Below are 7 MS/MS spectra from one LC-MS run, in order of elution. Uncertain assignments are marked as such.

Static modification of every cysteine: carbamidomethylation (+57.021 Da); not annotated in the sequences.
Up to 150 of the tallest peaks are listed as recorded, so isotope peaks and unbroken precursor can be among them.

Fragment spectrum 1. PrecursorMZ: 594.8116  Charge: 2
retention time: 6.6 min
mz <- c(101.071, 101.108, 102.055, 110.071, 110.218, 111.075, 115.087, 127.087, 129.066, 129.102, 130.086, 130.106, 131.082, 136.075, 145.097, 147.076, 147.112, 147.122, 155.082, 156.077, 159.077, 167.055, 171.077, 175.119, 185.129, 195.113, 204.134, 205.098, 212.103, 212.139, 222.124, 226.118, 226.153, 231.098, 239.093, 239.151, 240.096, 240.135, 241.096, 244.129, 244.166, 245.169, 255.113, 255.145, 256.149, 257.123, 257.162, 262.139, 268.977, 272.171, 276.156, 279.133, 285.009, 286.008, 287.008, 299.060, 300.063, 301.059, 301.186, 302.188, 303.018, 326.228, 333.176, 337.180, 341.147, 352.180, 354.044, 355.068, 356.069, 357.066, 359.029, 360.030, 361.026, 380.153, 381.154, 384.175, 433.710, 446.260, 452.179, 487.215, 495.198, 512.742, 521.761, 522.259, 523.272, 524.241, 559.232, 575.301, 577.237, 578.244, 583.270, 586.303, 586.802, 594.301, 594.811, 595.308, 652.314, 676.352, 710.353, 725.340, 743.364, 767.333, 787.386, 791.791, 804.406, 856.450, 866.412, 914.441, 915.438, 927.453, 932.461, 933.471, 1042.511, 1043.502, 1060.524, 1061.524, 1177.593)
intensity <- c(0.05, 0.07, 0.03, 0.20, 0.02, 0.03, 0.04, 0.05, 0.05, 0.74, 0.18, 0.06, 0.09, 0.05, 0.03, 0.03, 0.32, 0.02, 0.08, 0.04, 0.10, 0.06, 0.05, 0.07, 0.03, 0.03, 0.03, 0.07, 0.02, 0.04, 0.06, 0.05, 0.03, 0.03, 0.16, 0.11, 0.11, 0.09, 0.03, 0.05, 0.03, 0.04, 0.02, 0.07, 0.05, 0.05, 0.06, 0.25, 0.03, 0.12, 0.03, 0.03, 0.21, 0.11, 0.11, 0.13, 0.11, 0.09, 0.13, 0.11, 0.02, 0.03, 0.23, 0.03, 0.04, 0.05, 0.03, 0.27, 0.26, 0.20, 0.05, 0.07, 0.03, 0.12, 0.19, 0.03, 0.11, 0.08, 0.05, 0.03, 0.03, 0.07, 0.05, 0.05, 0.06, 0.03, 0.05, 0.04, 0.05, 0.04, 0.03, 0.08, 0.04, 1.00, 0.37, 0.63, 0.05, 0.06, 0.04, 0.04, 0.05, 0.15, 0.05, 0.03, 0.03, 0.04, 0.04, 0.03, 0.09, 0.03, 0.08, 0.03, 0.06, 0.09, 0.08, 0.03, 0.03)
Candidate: KQEDIEGIEK
How sure: 0.75
Other contenders: another sequence or form 0.25
What each peak is: imm. Q (101.071) | a1 (101.108) | imm. E (102.055) | y1-H2O (129.102) | y1-NH3 (130.086) | y1-H2O iso1 (130.106) | y1 (147.112) | b2-H2O (239.151) | b2-NH3 (240.135) | b2 (257.162) | y2 (276.156) | y4 (446.260) | b9-H2O 2+ (512.742) | b9 2+ (521.761) | y9-NH3 2+ (522.259) | y5 (575.301) | parent-NH3 2+ (586.303) | parent-NH3 2+ iso1 (586.802) | parent 2+ (594.811) | b6-H2O (725.340) | b6 (743.364) | y8-H2O (914.441) | y8-NH3 (915.438) | y8 (932.461) | y8 iso1 (933.471) | b9 (1042.511) | y9-NH3 (1043.502) | y9 (1060.524) | y9 iso1 (1061.524)

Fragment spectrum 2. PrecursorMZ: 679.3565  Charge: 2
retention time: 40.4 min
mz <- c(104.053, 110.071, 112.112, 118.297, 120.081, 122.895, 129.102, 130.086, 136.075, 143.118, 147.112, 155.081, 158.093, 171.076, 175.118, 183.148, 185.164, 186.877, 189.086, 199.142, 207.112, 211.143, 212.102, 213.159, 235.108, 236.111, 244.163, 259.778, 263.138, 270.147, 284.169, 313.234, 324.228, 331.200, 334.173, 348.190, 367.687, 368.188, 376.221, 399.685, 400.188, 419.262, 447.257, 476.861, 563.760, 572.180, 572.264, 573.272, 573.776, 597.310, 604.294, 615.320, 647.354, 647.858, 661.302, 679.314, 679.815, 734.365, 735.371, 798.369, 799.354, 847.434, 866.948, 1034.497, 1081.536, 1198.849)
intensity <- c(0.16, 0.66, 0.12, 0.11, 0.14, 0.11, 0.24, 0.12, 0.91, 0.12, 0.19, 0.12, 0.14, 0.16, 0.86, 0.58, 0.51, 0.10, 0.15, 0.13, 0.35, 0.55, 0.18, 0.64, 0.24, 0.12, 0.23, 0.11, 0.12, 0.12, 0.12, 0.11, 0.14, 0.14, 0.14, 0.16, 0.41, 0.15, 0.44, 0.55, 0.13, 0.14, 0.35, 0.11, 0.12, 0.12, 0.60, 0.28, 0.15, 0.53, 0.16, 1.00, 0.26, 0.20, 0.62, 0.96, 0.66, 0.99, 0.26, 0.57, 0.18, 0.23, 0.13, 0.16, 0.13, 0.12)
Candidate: unassigned

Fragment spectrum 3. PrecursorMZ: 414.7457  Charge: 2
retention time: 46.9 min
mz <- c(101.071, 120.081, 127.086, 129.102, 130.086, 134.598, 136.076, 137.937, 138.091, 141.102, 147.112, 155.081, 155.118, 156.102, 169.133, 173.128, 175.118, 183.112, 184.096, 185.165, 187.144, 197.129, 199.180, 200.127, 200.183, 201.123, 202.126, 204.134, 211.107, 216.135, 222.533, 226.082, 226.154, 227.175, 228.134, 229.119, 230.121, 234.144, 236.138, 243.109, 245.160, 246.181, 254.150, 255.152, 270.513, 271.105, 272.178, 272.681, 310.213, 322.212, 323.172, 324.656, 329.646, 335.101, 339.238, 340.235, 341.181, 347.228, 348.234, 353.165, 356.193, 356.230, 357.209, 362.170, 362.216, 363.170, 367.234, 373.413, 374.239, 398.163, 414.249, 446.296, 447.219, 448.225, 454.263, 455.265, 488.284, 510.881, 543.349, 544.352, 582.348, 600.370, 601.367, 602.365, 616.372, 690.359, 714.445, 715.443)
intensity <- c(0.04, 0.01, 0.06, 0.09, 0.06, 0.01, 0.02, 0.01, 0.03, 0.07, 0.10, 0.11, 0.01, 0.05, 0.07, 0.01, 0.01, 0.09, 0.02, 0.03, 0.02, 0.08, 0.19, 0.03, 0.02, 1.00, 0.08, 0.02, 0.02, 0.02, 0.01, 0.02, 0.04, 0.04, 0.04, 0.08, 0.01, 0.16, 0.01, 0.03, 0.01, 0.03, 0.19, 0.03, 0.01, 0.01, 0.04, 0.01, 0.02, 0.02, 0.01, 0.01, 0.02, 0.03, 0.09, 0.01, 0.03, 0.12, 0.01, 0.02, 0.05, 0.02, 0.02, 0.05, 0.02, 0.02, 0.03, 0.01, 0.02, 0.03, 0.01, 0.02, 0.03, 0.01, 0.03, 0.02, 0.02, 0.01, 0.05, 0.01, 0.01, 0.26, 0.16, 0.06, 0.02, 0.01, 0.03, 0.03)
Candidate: DLGPVISK
How sure: 0.95
Other contenders: n/a
What each peak is: internal-GP-CO (127.086) | y1-H2O (129.102) | y1-NH3 (130.086) | y1 (147.112) | internal-GP (155.081) | internal-PV-CO (169.133) | internal-PV (197.129) | a2 (201.123) | a2 iso1 (202.126) | b2-H2O (211.107) | y2-H2O (216.135) | b2 (229.119) | b2 iso1 (230.121) | y2 (234.144) | internal-GPV (254.150) | internal-GPV iso1 (255.152) | y5 2+ (272.178) | y5 2+ iso1 (272.681) | internal-PVI (310.213) | y3 (347.228) | y3 iso1 (348.234) | internal-LGPV (367.234) | y4 (446.296) | y5 (543.349) | y5 iso1 (544.352) | y6 (600.370)

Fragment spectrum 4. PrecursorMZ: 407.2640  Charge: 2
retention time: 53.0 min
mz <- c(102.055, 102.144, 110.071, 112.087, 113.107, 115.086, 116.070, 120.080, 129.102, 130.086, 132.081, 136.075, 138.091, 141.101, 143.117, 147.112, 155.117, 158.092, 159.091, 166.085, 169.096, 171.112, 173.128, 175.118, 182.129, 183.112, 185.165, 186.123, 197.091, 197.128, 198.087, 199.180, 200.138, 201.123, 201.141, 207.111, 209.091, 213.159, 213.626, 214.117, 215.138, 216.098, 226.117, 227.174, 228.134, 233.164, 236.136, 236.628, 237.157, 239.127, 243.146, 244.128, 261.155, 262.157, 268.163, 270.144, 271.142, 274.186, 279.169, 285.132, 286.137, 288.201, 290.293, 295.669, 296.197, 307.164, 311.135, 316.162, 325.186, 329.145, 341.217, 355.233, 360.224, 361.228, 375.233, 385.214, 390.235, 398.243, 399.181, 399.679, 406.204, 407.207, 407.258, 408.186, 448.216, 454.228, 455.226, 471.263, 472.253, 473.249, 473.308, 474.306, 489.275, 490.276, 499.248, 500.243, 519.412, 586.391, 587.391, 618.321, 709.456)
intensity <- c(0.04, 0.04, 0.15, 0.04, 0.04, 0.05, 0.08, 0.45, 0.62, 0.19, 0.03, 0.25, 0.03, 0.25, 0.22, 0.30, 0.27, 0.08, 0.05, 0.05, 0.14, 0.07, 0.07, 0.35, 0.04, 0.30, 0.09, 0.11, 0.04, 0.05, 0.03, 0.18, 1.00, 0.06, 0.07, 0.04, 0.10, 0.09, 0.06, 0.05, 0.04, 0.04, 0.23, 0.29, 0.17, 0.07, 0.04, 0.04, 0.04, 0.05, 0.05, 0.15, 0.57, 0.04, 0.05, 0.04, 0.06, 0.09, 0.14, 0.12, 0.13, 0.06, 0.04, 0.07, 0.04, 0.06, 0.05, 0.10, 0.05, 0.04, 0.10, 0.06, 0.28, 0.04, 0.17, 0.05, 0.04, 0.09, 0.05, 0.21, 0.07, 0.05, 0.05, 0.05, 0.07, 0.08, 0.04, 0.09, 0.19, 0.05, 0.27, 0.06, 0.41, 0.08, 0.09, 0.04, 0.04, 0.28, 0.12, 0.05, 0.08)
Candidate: NLLLVNK
How sure: 0.75
Other contenders: another sequence or form 0.25
What each peak is: y1-H2O (129.102) | y1-NH3 (130.086) | y1 (147.112) | a2 (200.138) | a2 iso1 (201.141) | b2 (228.134) | y4 2+ (237.157) | y2-H2O (243.146) | y2-NH3 (244.128) | y2 (261.155) | y2 iso1 (262.157) | b3 (341.217) | y3 (360.224) | y3 iso1 (361.228) | y4 (473.308) | y5 (586.391) | y5 iso1 (587.391)

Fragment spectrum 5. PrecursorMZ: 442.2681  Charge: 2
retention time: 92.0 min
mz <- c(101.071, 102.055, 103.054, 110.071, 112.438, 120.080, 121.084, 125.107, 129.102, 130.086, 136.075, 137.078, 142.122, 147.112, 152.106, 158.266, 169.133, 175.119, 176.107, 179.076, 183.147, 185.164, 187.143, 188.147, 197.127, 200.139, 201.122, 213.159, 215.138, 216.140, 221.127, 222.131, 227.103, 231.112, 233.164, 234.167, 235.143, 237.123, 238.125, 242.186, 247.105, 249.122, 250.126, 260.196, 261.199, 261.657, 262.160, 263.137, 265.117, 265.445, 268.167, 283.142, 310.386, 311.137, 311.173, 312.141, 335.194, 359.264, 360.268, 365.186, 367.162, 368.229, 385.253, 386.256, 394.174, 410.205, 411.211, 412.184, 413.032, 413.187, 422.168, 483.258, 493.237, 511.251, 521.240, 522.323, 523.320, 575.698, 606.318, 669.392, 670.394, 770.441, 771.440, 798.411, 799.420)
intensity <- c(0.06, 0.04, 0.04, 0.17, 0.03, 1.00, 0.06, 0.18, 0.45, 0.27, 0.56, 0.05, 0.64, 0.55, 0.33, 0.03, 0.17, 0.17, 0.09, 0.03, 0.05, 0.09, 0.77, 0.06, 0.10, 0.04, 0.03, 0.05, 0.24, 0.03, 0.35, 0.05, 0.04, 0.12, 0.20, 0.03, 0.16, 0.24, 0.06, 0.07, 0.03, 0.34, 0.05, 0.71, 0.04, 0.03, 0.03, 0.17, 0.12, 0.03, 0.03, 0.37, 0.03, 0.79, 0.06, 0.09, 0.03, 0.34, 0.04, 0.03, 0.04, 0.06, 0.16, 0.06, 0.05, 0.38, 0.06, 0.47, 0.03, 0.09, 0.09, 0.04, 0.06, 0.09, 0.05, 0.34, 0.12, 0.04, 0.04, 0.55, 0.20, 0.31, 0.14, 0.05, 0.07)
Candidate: LTFYVLK
How sure: 0.98
Other contenders: n/a
What each peak is: imm. F (120.080) | imm. F iso1 (121.084) | y1-H2O (129.102) | y1-NH3 (130.086) | imm. Y (136.075) | imm. Y iso1 (137.078) | y1 (147.112) | internal-VL-CO (185.164) | a2 (187.143) | a2 iso1 (188.147) | b2-H2O (197.127) | internal-VL (213.159) | b2 (215.138) | b2 iso1 (216.140) | internal-TF-CO (221.127) | internal-TF-CO iso1 (222.131) | internal-TF-H2O (231.112) | internal-YV-CO (235.143) | y2-H2O (242.186) | internal-TF (249.122) | internal-TF iso1 (250.126) | y2 (260.196) | y2 iso1 (261.199) | internal-YV (263.137) | internal-FY-CO (283.142) | internal-FY (311.137) | internal-FY iso1 (312.141) | y3 (359.264) | y3 iso1 (360.268) | internal-TFY-H2O (394.174) | internal-FYV (410.205) | internal-FYV iso1 (411.211) | internal-TFY (412.184) | internal-TFY iso1 (413.187) | internal-TFYV (511.251) | y4 (522.323) | y5 (669.392) | y5 iso1 (670.394) | y6 (770.441) | y6 iso1 (771.440)

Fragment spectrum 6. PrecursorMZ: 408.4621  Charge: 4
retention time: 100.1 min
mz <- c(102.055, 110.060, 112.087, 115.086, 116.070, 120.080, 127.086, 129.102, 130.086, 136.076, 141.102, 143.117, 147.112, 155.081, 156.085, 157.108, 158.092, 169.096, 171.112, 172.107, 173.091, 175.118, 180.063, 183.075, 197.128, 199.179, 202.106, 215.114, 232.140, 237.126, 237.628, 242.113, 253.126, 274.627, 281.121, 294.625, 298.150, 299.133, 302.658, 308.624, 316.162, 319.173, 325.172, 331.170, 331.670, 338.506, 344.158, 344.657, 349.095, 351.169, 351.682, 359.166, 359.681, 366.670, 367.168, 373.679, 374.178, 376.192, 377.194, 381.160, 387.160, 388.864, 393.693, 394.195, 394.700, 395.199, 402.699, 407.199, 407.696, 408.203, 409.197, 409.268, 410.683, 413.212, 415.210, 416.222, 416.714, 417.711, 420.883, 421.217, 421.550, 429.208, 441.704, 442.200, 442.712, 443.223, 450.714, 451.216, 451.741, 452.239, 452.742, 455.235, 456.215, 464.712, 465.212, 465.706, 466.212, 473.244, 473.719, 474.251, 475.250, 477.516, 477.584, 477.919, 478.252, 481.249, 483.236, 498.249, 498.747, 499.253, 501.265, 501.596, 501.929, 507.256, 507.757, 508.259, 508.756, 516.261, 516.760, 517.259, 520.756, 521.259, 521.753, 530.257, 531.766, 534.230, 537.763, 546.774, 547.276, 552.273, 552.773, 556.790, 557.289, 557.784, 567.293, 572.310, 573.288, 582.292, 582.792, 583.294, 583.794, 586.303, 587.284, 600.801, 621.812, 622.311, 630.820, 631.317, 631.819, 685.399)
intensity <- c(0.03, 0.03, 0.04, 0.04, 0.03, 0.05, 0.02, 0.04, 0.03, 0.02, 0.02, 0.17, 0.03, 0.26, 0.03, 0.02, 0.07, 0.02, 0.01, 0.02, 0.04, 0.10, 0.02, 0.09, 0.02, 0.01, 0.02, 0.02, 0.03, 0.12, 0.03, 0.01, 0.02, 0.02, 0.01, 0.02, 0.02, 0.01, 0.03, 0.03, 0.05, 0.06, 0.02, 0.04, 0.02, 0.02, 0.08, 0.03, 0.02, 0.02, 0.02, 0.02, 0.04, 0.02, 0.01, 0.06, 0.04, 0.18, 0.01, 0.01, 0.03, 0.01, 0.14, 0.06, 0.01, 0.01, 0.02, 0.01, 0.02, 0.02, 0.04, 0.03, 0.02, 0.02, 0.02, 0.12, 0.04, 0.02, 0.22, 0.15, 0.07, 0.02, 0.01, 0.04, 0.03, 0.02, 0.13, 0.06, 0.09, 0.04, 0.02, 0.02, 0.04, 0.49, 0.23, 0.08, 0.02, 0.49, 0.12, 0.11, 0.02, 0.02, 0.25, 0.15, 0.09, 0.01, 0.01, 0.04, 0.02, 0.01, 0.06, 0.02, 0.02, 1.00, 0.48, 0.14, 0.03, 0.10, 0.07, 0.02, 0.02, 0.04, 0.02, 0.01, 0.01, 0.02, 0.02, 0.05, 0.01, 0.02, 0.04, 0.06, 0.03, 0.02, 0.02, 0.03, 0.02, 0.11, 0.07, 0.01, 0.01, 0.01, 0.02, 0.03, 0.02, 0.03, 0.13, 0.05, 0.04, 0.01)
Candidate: unknown

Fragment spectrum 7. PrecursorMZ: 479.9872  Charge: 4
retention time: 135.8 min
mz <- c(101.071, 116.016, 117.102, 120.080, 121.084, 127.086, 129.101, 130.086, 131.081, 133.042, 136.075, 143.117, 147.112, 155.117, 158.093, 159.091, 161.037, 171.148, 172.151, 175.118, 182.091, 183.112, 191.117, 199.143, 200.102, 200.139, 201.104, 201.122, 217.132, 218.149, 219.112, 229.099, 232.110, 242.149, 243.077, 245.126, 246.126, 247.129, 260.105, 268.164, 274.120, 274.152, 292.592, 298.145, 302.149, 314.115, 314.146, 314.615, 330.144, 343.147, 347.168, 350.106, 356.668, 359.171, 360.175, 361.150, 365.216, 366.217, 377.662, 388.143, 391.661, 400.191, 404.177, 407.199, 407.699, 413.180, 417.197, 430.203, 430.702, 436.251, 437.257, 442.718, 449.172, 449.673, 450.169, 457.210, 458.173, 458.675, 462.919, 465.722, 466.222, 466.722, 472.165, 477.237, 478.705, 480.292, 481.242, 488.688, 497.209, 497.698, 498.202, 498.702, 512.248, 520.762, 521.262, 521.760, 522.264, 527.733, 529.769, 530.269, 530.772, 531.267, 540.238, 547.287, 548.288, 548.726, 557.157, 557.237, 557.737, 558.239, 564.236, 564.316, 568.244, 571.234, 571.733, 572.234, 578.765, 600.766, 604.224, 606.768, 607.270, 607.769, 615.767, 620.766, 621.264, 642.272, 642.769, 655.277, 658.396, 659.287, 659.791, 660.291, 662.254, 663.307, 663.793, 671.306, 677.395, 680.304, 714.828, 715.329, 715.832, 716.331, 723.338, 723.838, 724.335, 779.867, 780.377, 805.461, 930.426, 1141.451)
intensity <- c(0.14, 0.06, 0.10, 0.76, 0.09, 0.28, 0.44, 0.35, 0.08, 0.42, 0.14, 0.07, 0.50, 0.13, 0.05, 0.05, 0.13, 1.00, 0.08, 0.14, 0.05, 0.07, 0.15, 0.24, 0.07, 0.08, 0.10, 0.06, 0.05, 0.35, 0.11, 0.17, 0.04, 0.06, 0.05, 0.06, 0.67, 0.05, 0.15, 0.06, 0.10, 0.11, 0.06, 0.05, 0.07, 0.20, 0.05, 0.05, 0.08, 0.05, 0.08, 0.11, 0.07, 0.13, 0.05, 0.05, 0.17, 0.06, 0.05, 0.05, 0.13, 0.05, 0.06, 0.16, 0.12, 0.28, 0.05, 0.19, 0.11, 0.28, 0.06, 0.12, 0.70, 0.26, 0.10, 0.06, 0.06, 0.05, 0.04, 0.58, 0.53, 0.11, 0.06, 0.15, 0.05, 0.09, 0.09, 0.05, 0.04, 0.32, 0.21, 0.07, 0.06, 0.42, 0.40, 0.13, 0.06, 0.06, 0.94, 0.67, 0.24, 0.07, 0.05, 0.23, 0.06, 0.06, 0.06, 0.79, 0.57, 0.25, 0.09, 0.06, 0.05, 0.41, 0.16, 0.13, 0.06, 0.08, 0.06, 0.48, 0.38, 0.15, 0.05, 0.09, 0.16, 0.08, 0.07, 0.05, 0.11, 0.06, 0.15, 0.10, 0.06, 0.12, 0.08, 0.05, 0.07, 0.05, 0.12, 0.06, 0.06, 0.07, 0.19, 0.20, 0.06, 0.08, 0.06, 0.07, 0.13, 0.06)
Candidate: unassigned

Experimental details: The digestion used trypsin. Spectra were recorded on Q Exactive using HCD fragmentation.